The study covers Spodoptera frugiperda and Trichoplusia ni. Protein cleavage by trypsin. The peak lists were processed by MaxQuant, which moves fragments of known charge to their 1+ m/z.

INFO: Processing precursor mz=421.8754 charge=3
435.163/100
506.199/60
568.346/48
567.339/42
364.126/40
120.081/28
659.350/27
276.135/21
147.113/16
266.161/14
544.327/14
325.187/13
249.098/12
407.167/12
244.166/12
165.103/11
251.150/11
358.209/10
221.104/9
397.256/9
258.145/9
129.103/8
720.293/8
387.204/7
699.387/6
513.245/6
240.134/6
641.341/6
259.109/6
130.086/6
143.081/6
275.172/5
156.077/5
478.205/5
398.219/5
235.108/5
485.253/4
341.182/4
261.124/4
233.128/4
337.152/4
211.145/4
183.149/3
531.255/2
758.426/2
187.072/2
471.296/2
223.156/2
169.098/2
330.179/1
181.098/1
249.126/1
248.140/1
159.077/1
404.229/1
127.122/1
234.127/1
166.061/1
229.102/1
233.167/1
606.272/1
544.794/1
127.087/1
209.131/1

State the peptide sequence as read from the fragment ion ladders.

The precursor's neutral mass is 1262.604 Da, given m/z 421.8754 and charge 3+.

y ladder, read from the C-terminal end, beginning with water plus a proton (19.018):
y1 147.113: +128.095 = K
y3 397.256: +250.143 = possibly H + L/I
y4 544.327: +147.071 = F
y5 659.350: +115.023 = D
y6 758.426: +99.076 = V
Step from the last y ion to MH+: 505.19 = an unread stretch

From the N-terminus, the b series, with one proton (1.007) as its origin:
b2 249.098: +248.091 = possibly M(+15.99) + T
b3 364.126: +115.028 = D
b4 435.163: +71.037 = A
b5 506.199: +71.036 = A
b7 720.293: +214.094 = possibly D + V

So far the sequence reads {248.091}DAAVDF{250.143}K, with masses in place of the unread parts.

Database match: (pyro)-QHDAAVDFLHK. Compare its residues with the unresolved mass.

248.091 = (pyro)-QH (calculated 248.091)
250.143 = LH (calculated 250.143)
Calculated mass 1262.604 Da; observed 1262.604 Da.

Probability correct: 99%
Labelled peaks: Imm-F (120.081), y1-H2O (129.103), y1-NH3 (130.086), internal AA (143.081), y1 (147.113), internal DA-CO (159.077), internal DA (187.072), a2 (221.104), internal LH-CO (223.156), b2 (249.098), internal LH (251.150), y2-H2O (266.161), y5^2+ (330.179), b3 (364.126), y3 (397.256), internal FLH (398.219), a4 (407.167), b4 (435.163), a5 (478.205), b5 (506.199), internal DFLH (513.245), y4 (544.327), y5-H2O (641.341), y5 (659.350), b7 (720.293), y6 (758.426)